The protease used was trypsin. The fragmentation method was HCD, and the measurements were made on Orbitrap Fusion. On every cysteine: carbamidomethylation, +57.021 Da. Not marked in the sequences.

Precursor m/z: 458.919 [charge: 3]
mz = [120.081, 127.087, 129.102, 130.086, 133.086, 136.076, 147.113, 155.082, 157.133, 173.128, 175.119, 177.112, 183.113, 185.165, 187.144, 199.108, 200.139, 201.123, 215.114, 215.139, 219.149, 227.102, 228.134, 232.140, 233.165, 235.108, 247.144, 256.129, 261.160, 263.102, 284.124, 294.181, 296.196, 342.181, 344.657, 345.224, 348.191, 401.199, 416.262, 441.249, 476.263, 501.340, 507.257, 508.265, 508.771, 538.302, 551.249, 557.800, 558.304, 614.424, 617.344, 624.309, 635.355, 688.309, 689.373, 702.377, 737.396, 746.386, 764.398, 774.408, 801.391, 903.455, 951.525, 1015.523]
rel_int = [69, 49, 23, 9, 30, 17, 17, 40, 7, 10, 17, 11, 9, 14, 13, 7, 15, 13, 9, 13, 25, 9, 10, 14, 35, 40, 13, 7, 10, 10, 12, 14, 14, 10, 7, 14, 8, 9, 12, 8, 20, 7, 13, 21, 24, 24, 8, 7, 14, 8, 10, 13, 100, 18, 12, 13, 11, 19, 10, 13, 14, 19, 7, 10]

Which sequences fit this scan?
IFVTLLHEM(+15.99)QK (very strong, 99%)

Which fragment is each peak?
120.081 = imm F | 233.165 = a2 | 508.771 = y8^2+i | 129.102 = y1-H2O | 508.265 = y8^2 | 476.263 = y8-CH4SO^2 | 688.309 = y5 | 147.113 = y1 | 801.391 = y6 | 624.309 = y5-CH4SO | 737.396 = y6-CH4SO | 261.160 = b2 | 1015.523 = y8 | 401.199 = y6^2 | 130.086 = y1-NH3 | 551.249 = y4 | 348.191 = FVT internal | 344.657 = y5^2 | 557.800 = y9^2 | 951.525 = y8-CH4SO
Apparently also in the isolation window: GPEPPFFK, 2+, precursor 459.74. Ions: 155.082 = b2 | 284.124 = b3 | 294.181 = y2 | 441.249 = y3 | 538.302 = y4 | 635.355 = y5 | 764.398 = y6